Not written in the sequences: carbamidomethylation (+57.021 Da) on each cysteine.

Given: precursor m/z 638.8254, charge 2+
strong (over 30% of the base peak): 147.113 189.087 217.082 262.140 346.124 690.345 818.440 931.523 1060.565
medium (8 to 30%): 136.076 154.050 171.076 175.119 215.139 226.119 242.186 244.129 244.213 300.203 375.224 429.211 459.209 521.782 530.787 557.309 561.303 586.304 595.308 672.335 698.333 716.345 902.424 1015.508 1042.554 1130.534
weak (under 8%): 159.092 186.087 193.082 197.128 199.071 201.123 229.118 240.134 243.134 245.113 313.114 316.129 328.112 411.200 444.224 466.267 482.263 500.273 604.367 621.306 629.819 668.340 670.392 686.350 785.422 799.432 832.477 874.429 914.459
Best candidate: SEELKEWIDK (0.99)
Modifications: none; Mass error: +1.2 ppm; Intensity explained: 82%; Cleavages seen: 9 of 9; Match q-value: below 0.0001; From protein: START domain-containing protein (EHI_080260, C4M8Y1); Taxon: Entamoeba histolytica; Neutral mass: 1275.636 Da
What each peak is:
m/z 147.11: y1
m/z 262.14: y2
m/z 375.22: y3
m/z 561.30: y4
m/z 690.35: y5
m/z 818.44: y6
m/z 931.52: y7
m/z 466.27: y7^2
m/z 1060.57: y8
m/z 530.79: y8^2
m/z 595.31: y9^2
m/z 217.08: b2
m/z 346.12: b3
m/z 459.21: b4
m/z 716.35: b6
m/z 902.42: b7
m/z 1015.51: b8
m/z 1130.53: b9
m/z 244.13: y2-18
m/z 245.11: y2-17
m/z 672.34: y5-18
m/z 1042.55: y8-18
m/z 521.78: y8-18^2
m/z 586.30: y9-18^2
m/z 199.07: b2-18
m/z 328.11: b3-18
m/z 698.33: b6-18
m/z 189.09: a2
m/z 874.43: a7
m/z 629.82: precursor-18^2
m/z 201.12: int. ID-28
m/z 215.14: int. EL-28
m/z 229.12: int. ID
m/z 242.19: int. LK
m/z 243.13: int. EL
m/z 316.13: int. EW
m/z 411.20: int. EWI-18
m/z 429.21: int. EWI
m/z 444.22: int. KEW
m/z 500.27: int. EELK
m/z 557.31: int. LKEW
m/z 159.09: immonium W

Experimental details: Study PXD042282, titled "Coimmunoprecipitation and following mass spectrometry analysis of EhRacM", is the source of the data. The sample under study is from Entamoeba histolytica HM-1:IMSS. Digestion protease: trypsin. MS instrument: Orbitrap Fusion Lumos.